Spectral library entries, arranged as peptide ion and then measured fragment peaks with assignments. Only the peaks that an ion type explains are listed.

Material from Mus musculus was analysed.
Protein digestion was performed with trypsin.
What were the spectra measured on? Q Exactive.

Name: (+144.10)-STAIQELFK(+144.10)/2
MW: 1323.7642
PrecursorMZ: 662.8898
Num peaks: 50
101.071 15 imm. Q
120.081 59 imm. F
145.108 234 whole tag
173.092 14 internal-TA
185.128 16 internal-AI
204.145 93 a1+
230.113 26 internal-QE-CO
232.141 193 b1+
240.097 14 internal-QE-H2O
242.150 50 internal-IQ
243.134 17 internal-EL
258.108 120 internal-QE
274.188 18 y1-NH3+
291.215 762 y1+
305.194 53 a2+
313.186 27 internal-AIQ
315.178 69 b2-H2O+
333.189 226 b2+
353.182 28 internal-IQE-H2O
371.192 152 internal-IQE
376.231 200 a3+
386.216 126 b3-H2O+
404.226 999 b3+
420.274 17 y2-H2O+
438.283 865 y2+
442.230 47 internal-AIQE
484.277 17 internal-IQEL
489.315 155 a4+
499.298 19 b4-H2O+
517.310 407 b4+
518.261 19 internal-QELF
534.337 48 y3-NH3+
551.368 484 y3+
617.375 26 a5+
645.370 268 b5+
653.885 40 precursor-H2O++
654.380 47 precursor-NH3++
680.410 339 y4+
746.418 45 a6+
756.401 21 b6-H2O+
774.412 294 b6+
790.458 148 y5-H2O+
791.443 314 y5-NH3+
808.469 360 y5+
859.502 18 a7+
887.496 93 b7+
921.553 270 y6+
992.589 136 y7+
1034.566 21 b8+
1093.639 168 y8+
Assignment confidence: 99%

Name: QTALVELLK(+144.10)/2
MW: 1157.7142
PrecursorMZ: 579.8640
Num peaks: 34
101.071 107 a1+
145.108 174 whole tag
185.128 39 internal-AL
185.165 60 internal-LV-CO
201.123 98 internal-VE-CO
202.119 94 a2+
212.103 269 b2-H2O+
213.087 92 b2-NH3+
213.160 49 internal-LV
229.118 156 internal-VE
230.113 302 b2+
243.134 41 internal-EL
283.140 272 b3-H2O+
284.124 40 b3-NH3+
286.176 47 internal-TAL
291.215 999 y1+
301.150 186 b3+
342.202 115 internal-LVE
396.224 195 b4-H2O+
397.207 196 b4-NH3+
404.299 665 y2+
413.239 55 internal-ALVE
414.235 59 b4+
495.292 61 b5-H2O+
496.273 59 b5-NH3+
517.383 524 y3+
570.859 170 precursor-H2O++
624.335 61 b6-H2O+
628.416 266 y4-H2O+
646.426 741 y4+
745.495 606 y5+
858.579 192 y6+
929.615 275 y7+
1030.664 45 y8+
Assignment confidence: 99%

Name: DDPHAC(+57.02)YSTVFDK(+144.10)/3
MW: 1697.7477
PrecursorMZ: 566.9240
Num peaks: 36
110.071 99 imm. H
120.081 318 imm. F
133.043 46 imm. C(cam)
136.076 308 imm. Y
145.108 98 whole tag
173.129 112 internal-TV-CO
201.124 45 internal-TV
203.066 37 a2+
207.124 63 internal-PH-CO
209.103 31 internal-HA
231.061 44 b2+
232.075 34 internal-AC(+57.02)
235.119 278 internal-PH
277.159 37 y3++
291.215 999 y1+
306.156 88 internal-PHA
369.134 24 internal-HAC(+57.02)
388.233 26 y2-H2O+
406.242 480 y2+
437.179 58 a4+
465.173 124 b4+
466.187 188 internal-PHAC(+57.02)
508.215 38 a5+
536.210 157 b5+
553.311 910 y3+
629.251 127 internal-PHAC(+57.02)Y
652.380 138 y4+
668.246 36 a6+
696.241 172 b6+
716.283 40 internal-PHAC(+57.02)YS
753.429 53 y5+
831.310 33 a7+
859.305 87 b7+
928.327 57 b8-H2O+
946.335 28 b8+
1029.374 71 b9-H2O+
Assignment confidence: 99%

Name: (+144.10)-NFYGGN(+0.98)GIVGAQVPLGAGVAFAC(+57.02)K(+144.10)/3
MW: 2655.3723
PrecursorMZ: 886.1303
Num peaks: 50
101.071 162 imm. Q
120.081 64 imm. F
129.066 140 internal-GA
129.102 40 internal-VG-CO
136.076 129 imm. Y
145.109 219 whole tag
157.097 107 internal-VG
183.149 343 internal-PL-CO
200.103 133 internal-AQ
200.139 62 internal-QV-CO
211.144 120 internal-PL
228.134 113 internal-QV
257.124 132 internal-GAQ
259.153 162 b1+
268.165 212 internal-PLG
285.155 44 internal-GAGV
291.214 412 y1+
339.203 120 internal-PLGA
356.193 109 internal-VGAQ
396.224 135 internal-AQVP
406.221 204 b2+
451.245 497 y2+
495.291 101 internal-PLGAGV
522.282 443 y3+
541.289 142 a3+
569.284 323 b3+
626.304 144 b4+
669.352 435 y4+
683.329 203 b5+
740.388 575 y5+
798.354 440 b6+
827.382 165 a7+
839.459 100 y6+
855.375 999 b7+
896.479 266 y7+
940.466 200 a8+
950.450 64 b8-H2O+
967.520 61 y8+
968.457 742 b8+
1024.537 289 y9+
1050.505 35 b9-NH3+
1067.529 278 b9+
1124.550 203 b10+
1137.623 66 y10+
1138.620 66 y10+ iso1
1195.590 111 b11+
1234.674 395 y11+
1295.646 33 a12+
1323.651 80 b12+
1422.703 34 b13+
Assignment confidence: 99%